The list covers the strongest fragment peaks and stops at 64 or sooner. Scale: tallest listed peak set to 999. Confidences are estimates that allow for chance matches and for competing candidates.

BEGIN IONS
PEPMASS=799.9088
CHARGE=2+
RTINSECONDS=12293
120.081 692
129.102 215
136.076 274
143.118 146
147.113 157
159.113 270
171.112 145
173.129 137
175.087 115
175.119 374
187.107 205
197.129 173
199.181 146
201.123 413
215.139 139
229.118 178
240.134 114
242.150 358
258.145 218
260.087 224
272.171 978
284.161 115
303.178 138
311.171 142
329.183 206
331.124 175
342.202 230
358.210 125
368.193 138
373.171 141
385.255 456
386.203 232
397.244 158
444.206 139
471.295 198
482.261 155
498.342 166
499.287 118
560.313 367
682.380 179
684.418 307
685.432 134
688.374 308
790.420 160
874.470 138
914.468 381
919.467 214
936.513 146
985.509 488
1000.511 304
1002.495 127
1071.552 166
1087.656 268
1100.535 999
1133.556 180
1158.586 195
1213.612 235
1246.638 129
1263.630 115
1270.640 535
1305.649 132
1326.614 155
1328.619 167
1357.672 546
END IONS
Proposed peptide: AGISGLDADDWLLPR (almost certain)
Chemical formula: C71H111N19O23
Theoretical neutral mass: 1597.8100 Da
Bonds covered: 11 of 14
Precursor neutral mass: 1597.803 Da
Stretches of unproven order: A1-I3
Peaks accounted for: internal-GI-CO 143.118 | internal-GI 171.112 | internal-IS-CO 173.129 | y1 175.119 | internal-IS 201.123 | internal-LD 229.118 | internal-GIS-H2O 240.134 | b3 242.150 | internal-GIS 258.145 | y2 272.171 | b4-H2O 311.171 | b4 329.183 | a5 358.210 | b5-H2O 368.193 | internal-SGLD 373.171 | y3 385.255 | b5 386.203 | a6 471.295 | y4 498.342 | b6 499.287 | y5 684.418 | y7 914.468 | y8 985.509 | y9 1100.535 | y10 1213.612 | y11 1270.640 | y12 1357.672

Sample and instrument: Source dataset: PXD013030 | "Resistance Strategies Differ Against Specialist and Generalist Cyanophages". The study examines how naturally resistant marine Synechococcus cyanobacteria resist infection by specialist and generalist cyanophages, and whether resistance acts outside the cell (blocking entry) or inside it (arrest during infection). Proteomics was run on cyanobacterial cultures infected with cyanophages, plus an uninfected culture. Conditions of this sample: organism: Synechococcus; treatment: uninfected. The peptides come from proteins digested with trypsin. The instrument in this experiment was Q Exactive; ions were fragmented by HCD.